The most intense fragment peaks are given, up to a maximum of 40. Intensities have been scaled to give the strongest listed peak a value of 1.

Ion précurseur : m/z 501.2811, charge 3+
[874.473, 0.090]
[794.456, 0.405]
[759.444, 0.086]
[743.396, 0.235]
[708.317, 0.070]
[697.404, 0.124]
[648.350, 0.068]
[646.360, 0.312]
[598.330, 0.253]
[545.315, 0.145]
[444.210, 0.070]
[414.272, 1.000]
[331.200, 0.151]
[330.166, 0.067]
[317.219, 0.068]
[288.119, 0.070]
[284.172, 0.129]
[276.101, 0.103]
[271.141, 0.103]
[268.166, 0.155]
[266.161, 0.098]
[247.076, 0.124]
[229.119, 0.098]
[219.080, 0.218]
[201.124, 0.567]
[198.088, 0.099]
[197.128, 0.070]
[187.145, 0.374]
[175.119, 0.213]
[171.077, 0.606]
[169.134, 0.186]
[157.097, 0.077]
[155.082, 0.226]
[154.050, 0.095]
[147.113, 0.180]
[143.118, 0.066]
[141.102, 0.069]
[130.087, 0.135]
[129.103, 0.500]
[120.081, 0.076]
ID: VKGETIDITMPGIK
Estimated probability: 0.99
Chemical formula: C66H116N16O21S
Monoisotopic mass: 1500.8222 Da
Share of listed intensity explained: 39%
Precursor neutral mass: 1500.821 Da
Residues whose order the peaks leave open: V1-I6, G12-I13
Peak assignments: 414.27: y4 | 129.10: y1-H2O | 646.36: y6 | 743.40: b7 | 147.11: y1 | 268.17: b3-NH3 | 545.32: y5 | 130.09: y1-NH3 | 874.47: y8 | 759.44: y7 | 288.12: int GET | 317.22: y3 | 330.17: int TID

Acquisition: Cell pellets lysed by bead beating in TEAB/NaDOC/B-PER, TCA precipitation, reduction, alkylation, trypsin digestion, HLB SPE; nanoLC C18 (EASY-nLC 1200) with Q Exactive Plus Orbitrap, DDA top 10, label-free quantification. Sample details: organism: Clostridium kluyveri-dominated enrichment culture; material: cell pellet; medium: mineral medium. Peptides were produced with trypsin as the protease. Dissociation method: HCD.